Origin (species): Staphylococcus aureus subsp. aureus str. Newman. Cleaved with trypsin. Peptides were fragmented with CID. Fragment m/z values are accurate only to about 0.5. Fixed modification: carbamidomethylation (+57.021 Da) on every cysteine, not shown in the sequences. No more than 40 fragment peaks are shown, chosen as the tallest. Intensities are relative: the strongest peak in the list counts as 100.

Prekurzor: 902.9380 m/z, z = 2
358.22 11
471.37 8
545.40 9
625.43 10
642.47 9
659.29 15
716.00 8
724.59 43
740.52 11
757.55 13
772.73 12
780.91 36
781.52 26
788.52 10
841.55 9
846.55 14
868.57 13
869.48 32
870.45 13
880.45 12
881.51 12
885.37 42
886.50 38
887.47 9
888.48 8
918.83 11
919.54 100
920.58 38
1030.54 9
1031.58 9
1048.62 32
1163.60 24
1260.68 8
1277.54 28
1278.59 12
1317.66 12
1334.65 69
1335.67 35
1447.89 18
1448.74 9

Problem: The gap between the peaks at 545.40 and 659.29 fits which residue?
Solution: The separation is 113.89, consistent with asparagine (N) at residue mass 114.04.

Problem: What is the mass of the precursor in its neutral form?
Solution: Evaluating 2 × (m/z − 1.00728) gives 1803.861 Da.

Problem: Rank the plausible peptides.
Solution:
1. LMILGNDEPYNNEFK[Label:13C(6)15N(2)] (confidence 99%)

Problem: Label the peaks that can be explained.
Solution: [(545.40, "y4"), (659.29, "y5"), (919.54, "y7"), (1048.62, "y8"), (1163.60, "y9"), (1277.54, "y10"), (1334.65, "y11"), (1447.89, "y12"), (724.59, "y12++"), (780.91, "y13++"), (846.55, "y14++"), (358.22, "b3"), (471.37, "b4"), (642.47, "b6"), (757.55, "b7"), (1260.68, "b11"), (1030.54, "y8-H2O"), (1317.66, "y11-NH3"), (625.43, "b6-NH3"), (740.52, "b7-NH3"), (868.57, "b8-H2O"), (869.48, "b8-NH3"), (870.45, "b8-NH3 isotope"), (920.58, "y7 isotope"), (1278.59, "y10 isotope"), (1335.67, "y11 isotope"), (1448.74, "y12 isotope")]